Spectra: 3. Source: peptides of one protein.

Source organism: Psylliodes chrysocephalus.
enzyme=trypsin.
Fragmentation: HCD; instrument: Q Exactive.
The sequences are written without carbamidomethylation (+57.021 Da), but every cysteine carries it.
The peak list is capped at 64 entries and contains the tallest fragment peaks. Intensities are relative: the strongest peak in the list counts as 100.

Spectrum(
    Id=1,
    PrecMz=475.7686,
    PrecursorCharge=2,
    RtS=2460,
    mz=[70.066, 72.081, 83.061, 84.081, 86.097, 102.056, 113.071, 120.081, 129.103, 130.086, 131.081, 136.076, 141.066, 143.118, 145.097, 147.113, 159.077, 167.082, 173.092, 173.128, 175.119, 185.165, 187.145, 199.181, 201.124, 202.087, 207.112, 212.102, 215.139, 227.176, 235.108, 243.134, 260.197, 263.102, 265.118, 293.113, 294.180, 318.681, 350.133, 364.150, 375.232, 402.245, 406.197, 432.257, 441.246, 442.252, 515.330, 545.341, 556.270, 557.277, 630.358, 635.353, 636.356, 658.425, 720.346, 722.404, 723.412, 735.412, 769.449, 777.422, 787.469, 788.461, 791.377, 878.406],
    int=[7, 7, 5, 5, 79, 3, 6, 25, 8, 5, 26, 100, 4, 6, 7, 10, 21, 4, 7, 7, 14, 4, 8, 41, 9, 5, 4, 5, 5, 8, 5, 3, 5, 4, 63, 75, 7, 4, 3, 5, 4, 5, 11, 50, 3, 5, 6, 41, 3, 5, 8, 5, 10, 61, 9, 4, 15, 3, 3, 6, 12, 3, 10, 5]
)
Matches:
1. YELLGSLR (99%)
Fragment ions: y1 = 175.119, y3 = 375.232, y4 = 432.257, y5 = 545.341, y6 = 658.425, y7 = 787.469, b2 = 293.113, b3 = 406.197, a2 = 265.118, int(SL-CO) = 173.128, int(LL-CO) = 199.181, int(SL) = 201.124, int(EL-CO) = 215.139, int(LL) = 227.176, int(EL) = 243.134, L/I immonium = 86.097, E immonium = 102.056, Y immonium = 136.076

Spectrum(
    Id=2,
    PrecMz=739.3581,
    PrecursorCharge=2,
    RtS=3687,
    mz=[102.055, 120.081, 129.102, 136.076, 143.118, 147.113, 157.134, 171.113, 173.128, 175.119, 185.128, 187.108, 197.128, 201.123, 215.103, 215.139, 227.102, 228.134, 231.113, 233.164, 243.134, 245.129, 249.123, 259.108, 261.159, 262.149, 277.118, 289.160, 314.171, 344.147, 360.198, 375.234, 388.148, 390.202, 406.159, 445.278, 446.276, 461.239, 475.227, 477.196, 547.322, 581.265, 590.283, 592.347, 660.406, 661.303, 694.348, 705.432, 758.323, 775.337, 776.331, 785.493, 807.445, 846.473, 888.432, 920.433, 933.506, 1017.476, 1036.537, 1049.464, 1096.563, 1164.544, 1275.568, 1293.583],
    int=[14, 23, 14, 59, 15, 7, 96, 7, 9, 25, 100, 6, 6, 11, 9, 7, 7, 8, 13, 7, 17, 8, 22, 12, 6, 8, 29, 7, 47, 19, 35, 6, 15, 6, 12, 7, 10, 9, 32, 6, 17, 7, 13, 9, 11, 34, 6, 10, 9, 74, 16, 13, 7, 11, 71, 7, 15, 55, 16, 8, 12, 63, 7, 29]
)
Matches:
1. ALEFEINWDANR (99%)
Fragment ions: y1 = 175.119, y2 = 289.160, y3 = 360.198, y4 = 475.227, y5 = 661.303, y7 = 888.432, y8 = 1017.476, y9 = 1164.544, y10 = 1293.583, b2 = 185.128, b3 = 314.171, b4 = 461.239, b5 = 590.283, y6-NH3 = 758.323, y10-H2O = 1275.568, a2 = 157.134, int(LE-CO) = 215.139, int(IN) = 228.134, int(LE) = 243.134, int(EF-CO) = 249.123, int(EF-H2O) = 259.108, int(EF) = 277.118, int(EFE-H2O) = 388.148, int(LEF) = 390.202, int(EFE) = 406.159, E immonium = 102.055, F immonium = 120.081
Likely interfering peptide: SSGSAGGADVSIEYSADLTALSR [z=3] - y2 = 262.149, y3 = 375.234, y5 = 547.322, y6 = 660.406, y8 = 846.473, y9 = 933.506, y10 = 1096.563

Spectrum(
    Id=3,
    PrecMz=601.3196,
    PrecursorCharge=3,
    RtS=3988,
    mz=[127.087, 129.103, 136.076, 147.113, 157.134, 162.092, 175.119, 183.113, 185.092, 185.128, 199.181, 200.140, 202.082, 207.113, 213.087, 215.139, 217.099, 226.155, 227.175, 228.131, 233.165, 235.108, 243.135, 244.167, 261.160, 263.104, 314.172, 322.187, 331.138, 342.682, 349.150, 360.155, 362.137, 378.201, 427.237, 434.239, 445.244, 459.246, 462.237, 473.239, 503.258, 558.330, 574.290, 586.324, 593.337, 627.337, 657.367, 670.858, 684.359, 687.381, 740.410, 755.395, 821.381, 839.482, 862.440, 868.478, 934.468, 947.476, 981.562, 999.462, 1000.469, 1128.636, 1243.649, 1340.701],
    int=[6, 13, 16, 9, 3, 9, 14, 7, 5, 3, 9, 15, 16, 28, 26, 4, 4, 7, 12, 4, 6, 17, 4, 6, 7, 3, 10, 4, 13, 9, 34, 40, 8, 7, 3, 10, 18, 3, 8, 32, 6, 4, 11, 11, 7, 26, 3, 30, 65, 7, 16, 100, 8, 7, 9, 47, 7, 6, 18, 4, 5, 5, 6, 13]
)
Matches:
1. FSNLPDFLIAGPAHFR (99%)
Fragment ions: y1 = 175.119, y2 = 322.187, y3 = 459.246, y5 = 627.337, y5²⁺ = 314.172, y6 = 684.359, y6²⁺ = 342.682, y7 = 755.395, y7²⁺ = 378.201, y8 = 868.478, y9 = 981.562, y10 = 1128.636, y11 = 1243.649, y12 = 1340.701, y12²⁺ = 670.858, b2 = 235.108, b3 = 349.150, b4 = 462.237, b7 = 821.381, b8 = 934.468, b2-H2O = 217.099, b3-H2O = 331.138, a2 = 207.113, a4 = 434.239, int(IA-CO) = 157.134, int(PD-CO) = 185.092, int(IA) = 185.128, int(LI-CO) = 199.181, int(SN) = 202.082, int(PD) = 213.087, int(LI) = 227.175, int(FL-CO) = 233.165, int(FL) = 261.160, int(DF) = 263.104, int(PDF) = 360.155, int(LPDF) = 473.239, int(PDFLI) = 586.324

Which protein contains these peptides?
Vitellogenin domain-containing protein (PSYICH_LOCUS4632, A0A9P0G871).